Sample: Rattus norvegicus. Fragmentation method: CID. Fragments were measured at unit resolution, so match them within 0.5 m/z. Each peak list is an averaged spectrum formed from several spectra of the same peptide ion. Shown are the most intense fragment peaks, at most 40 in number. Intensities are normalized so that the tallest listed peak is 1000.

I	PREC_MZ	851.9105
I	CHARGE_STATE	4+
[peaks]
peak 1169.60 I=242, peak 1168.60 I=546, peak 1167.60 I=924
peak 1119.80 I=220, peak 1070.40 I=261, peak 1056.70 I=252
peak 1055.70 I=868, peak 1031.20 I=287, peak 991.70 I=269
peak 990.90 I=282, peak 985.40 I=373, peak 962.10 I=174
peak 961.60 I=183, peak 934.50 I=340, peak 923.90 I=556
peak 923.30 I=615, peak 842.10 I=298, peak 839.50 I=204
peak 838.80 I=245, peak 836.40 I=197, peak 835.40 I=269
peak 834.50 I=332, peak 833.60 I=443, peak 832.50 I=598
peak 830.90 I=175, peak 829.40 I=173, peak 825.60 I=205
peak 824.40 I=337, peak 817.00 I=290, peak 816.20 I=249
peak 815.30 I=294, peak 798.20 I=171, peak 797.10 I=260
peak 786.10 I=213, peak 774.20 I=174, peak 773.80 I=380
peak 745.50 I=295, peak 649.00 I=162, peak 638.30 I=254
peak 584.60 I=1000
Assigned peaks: {"y6": 745.50, "y9 +PLD": 1070.40, "y10 +P": 1167.60, "y10++": 584.60, "y22+++": 832.50, "y25+++ +TGD": 923.30, "y26+++ +D": 961.60, "y27+++ +A": 985.40, "b6": 638.30, "b15++": 786.10, "b18++ +EPA": 934.50, "b19++ +L": 990.90, "b20++ +E": 1055.70, "b21++ +K": 1119.80, "y10 isotope": 1168.60}
Best hit: GQEHADTGDRAESSEEPALEKPPLDKAELER [very likely, 90%]
Monoisotopic mass: 3403.6128 Da | Matched intensity: 51% | Cleavages seen: 11 of 30 | Protein: Torsin-1A-interacting protein 2 (Tor1aip2, Q6P752) | Protein positions: 71-101 | Organism: Rattus norvegicus